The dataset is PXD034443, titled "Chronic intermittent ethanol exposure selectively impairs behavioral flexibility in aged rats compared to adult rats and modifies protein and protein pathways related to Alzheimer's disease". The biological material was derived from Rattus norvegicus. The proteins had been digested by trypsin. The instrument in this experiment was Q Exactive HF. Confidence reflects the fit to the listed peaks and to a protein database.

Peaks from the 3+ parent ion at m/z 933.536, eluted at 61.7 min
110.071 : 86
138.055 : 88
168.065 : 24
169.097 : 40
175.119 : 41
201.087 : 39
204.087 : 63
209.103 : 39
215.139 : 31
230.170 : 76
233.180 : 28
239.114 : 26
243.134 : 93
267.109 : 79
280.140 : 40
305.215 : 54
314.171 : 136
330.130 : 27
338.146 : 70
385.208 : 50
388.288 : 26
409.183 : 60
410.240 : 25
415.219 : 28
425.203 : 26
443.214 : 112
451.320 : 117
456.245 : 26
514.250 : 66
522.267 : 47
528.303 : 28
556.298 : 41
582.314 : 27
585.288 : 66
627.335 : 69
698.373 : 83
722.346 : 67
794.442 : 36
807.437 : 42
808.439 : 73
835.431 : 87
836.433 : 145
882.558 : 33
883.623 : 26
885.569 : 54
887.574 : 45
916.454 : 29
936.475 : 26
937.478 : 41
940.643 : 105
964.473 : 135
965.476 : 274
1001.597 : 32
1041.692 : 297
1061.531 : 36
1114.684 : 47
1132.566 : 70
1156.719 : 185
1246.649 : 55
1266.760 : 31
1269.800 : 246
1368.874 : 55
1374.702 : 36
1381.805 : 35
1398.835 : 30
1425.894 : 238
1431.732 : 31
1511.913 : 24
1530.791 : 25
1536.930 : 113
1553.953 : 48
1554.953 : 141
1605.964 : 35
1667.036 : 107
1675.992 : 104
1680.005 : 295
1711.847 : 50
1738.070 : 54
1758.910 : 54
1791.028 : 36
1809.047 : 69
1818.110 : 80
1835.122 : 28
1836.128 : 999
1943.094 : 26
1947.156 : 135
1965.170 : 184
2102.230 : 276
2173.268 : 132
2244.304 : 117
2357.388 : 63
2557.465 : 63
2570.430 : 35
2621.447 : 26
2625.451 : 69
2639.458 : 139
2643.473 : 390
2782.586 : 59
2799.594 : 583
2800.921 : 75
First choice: LEAELAAHEPAIQGVLDTGK(tmtpro)K(tmtpro), secure, 99%
Modifications: a TMTpro tag on K20 and a TMTpro tag on K21 | Matched intensity: 36% | Bonds covered: 19 of 20 | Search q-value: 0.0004 | Neutral mass: 2797.586 Da | Residues the ladder does not order: L1-E2
Fragment annotation: y1 at 451.320, y2 at 883.623, y3 at 940.643, y4 at 1041.692, y5 at 1156.719, y6 at 1269.800, y7 at 1368.874, y8 at 1425.894, y9 at 1553.953, y10 at 1667.036, y11 at 1738.070, y12 at 1835.122, b2 at 243.134, b3 at 314.171, b4 at 443.214, b5 at 556.298, b6 at 627.335, b7 at 698.373, b8 at 835.431, b9 at 964.473, b10 at 1061.531, b11 at 1132.566, y9-NH3 at 1536.930, y12-NH3 at 1818.110, y13-NH3 at 1947.156, b4-H2O at 425.203, b10-H2O^2+ at 522.267, a2 at 215.139, a4 at 415.219, a5 at 528.303, a8 at 807.437, a9 at 936.475, AAH internal at 280.140, EAE internal at 330.130, AHE internal at 338.146, AELA internal at 385.208, AAHE internal at 409.183, PAIQ internal at 410.240, immonium H at 110.071, intact tag at 305.215